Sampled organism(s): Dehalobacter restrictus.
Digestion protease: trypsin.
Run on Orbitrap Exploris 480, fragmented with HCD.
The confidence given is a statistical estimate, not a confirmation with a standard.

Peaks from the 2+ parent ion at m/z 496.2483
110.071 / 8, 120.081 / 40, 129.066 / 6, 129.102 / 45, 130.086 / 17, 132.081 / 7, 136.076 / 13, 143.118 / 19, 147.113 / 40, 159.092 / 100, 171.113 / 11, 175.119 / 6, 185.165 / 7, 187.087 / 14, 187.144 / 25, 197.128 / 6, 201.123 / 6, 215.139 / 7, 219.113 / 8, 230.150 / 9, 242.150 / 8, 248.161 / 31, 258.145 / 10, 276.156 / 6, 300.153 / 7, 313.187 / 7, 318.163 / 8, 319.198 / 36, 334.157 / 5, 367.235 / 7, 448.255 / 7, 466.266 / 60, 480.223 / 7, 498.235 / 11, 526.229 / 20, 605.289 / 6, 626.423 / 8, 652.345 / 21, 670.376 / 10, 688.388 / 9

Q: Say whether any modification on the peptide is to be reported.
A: Yes, cyclisation to pyroglutamate on the N-terminus.

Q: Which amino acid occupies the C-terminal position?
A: K, that is, lysine.

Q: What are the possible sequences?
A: {"[Gln->pyro-Glu]-QDLWFATK": "confident"}

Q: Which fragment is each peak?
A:
m/z 120.081: F immonium
m/z 129.102: y1-H2O
m/z 130.086: y1-NH3
m/z 147.113: y1
m/z 159.092: W immonium
m/z 219.113: internal FA
m/z 230.150: y2-H2O
m/z 248.161: y2
m/z 318.163: y5-NH3(2+)
m/z 319.198: y3
m/z 334.157: internal WF
m/z 448.255: y4-H2O
m/z 466.266: y4
m/z 498.235: a4
m/z 526.229: b4
m/z 652.345: y5

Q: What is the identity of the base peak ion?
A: That's W immonium at m/z 159.092, in other words the immonium ion of tryptophan.

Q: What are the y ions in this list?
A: y1, y2, y3, y4 and y5.